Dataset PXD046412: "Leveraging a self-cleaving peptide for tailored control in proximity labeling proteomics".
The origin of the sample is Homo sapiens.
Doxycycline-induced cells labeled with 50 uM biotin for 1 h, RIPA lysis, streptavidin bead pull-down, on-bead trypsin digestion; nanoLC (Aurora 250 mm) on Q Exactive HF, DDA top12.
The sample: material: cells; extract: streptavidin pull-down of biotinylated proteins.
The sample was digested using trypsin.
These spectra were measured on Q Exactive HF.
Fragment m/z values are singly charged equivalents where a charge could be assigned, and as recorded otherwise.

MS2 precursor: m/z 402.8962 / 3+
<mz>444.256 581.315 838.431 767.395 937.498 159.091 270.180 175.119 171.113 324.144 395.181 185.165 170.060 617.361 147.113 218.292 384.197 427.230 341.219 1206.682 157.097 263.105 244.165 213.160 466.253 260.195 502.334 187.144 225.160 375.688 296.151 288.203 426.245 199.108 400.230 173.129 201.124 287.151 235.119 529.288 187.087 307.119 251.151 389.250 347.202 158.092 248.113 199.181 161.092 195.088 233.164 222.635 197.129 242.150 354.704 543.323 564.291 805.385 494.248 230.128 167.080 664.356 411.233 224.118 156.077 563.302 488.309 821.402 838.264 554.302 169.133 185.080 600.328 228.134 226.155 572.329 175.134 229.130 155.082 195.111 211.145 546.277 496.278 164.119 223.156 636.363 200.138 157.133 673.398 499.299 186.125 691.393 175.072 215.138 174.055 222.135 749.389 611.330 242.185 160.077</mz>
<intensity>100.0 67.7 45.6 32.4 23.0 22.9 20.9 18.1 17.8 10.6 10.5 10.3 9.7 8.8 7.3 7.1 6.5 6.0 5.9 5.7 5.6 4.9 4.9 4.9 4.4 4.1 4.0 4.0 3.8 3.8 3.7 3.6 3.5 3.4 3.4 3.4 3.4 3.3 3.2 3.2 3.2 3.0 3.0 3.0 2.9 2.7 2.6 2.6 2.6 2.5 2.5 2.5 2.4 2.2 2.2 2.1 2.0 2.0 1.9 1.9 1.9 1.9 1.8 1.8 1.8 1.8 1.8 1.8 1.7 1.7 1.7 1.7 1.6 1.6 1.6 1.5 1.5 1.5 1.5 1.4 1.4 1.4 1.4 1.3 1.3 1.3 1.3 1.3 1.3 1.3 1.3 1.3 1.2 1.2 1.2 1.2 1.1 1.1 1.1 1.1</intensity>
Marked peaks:
- 444.256: y4
- 581.315: y5
- 838.431: y7
- 767.395: y6
- 937.498: y8
- 159.091: immonium W
- 270.180: b3
- 175.119: y1
- 171.113: internal GI
- 324.144: internal WH
- 395.181: internal AWH
- 185.165: internal IV-CO
- 384.197: y6 2+
- 427.230: y4-NH3
- 341.219: internal GIVA
- 157.097: b2
- 213.160: internal IV
- 375.688: y6-NH3 2+
- 296.151: internal WH-CO
- 426.245: y4-H2O
- 199.108: internal PT
- 235.119: internal HP
- 347.202: y3
- 158.092: y1-NH3
- 222.635: y4 2+
- 564.291: y5-NH3
- 494.248: internal VAWH
- 563.302: y5-H2O
- 821.402: y7-NH3
- 554.302: y10 2+
- 229.130: y2-NH3
- 749.389: y6-H2O
- 242.185: a3
Proposed sequence: VGIVAWHPTAR
Certainty: firm
Chemical formula: C56H87N17O13
Calculated mass: 1205.6669 Da
Precursor error: -0.1 ppm
Share of listed intensity explained: 72%
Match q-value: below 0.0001
Organism: Homo sapiens